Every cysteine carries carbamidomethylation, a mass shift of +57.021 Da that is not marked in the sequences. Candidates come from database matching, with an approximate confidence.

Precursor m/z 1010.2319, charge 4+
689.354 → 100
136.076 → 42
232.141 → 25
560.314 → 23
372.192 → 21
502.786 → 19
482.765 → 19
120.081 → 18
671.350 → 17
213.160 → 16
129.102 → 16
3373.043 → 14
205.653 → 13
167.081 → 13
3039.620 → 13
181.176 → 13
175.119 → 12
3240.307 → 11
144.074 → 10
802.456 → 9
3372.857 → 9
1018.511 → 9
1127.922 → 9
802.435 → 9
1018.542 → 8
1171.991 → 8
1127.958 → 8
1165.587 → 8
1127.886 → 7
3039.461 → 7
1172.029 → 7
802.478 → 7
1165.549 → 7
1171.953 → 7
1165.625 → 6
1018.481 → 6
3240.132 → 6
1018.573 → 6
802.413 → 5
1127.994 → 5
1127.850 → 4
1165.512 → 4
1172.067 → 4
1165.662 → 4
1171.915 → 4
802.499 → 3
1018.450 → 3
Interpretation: VLGVGVTYQEYPETM(ox)LYNCPNNSNLFDTIESLQGR
Reliability: 60%
Runners-up: none found
Explained peaks: y1 175.119, y2 232.141, y5 560.314, y6 689.354, y7 802.435, y9 1018.511, y10 1165.587, b2 213.160, y6-18 671.350, F immonium 120.081, Y immonium 136.076

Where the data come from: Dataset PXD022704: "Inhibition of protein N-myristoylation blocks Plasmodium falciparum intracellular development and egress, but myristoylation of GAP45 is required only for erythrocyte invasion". The material is from Plasmodium falciparum 3D7. The study tests how inhibiting N-myristoyltransferase with IMP-1002 during schizogony affects protein myristoylation in synchronized blood-stage Plasmodium falciparum. Parasites were metabolically labelled with the myristic acid analogue YnMyr for 11 hours (34 to 45 hours post-invasion) in the presence of IMP-1002 or DMSO. Labelled proteins were click-tagged, enriched on neutravidin and quantified label-free, with 3 biological replicates each injected 3 times. Proteins were proteolysed with trypsin. The mass spectrometer was Q Exactive.